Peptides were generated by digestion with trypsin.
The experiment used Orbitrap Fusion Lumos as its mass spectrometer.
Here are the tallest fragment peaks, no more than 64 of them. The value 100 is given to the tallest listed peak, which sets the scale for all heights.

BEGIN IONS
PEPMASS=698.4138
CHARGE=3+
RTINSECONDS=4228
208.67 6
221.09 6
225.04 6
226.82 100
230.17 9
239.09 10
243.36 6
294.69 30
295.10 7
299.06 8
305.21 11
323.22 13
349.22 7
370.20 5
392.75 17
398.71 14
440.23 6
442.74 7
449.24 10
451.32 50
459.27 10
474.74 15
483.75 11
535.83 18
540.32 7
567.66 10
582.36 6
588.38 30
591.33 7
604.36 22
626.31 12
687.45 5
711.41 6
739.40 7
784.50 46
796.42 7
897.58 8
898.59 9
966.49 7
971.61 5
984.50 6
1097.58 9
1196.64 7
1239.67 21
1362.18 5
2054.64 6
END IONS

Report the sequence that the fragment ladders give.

Since the precursor at m/z 698.4138 has charge 3+, its neutral mass is 2092.220 Da.

Start at 19.018 (water plus a proton) and follow the y series from the C-terminus:
y1 451.32: +432.30 = K(+304.21)
y2 588.38: +137.06 = H
y3 687.45: +99.07 = V
y4 784.50: +97.05 = P
y5 897.58: +113.08 = L/I
Step from the last y ion to MH+: 1195.65 = residues left unassigned

b ladder (N-terminus first), start = proton (1.007):
b ion 626.31: +625.30 = residues left unassigned
b ion 739.40: +113.09 = L/I
b ion 796.42: +57.02 = G
b ion 984.50: +188.08 = a gap (could be G + M, or S + T, in either order)
b ion 1097.58: +113.08 = L/I
b ion 1196.64: +99.06 = V

These steps get as far as (625.30 Da)LG(188.08 Da)LVLPVHK(+304.21), leaving the gaps open. I and L are not distinguished.

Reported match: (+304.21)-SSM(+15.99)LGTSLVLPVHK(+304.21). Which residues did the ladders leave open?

The gap of 625.30 is (+304.21)-SSM(+15.99), calculated 625.307.
The gap of 188.08 is TS, calculated 188.080.
Total: 2092.221 Da calculated, 2092.220 Da from the precursor.

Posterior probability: 99%
Peak identities:
* 294.69 = y2^2+
* 305.21 = cleaved tag
* 392.75 = y4^2+
* 451.32 = y1
* 588.38 = y2
* 626.31 = b3
* 687.45 = y3
* 739.40 = b4
* 784.50 = y4
* 796.42 = b5
* 897.58 = y5
* 898.59 = y5 isotope
* 966.49 = b7-H2O
* 984.50 = b7
* 1097.58 = b8
* 1196.64 = b9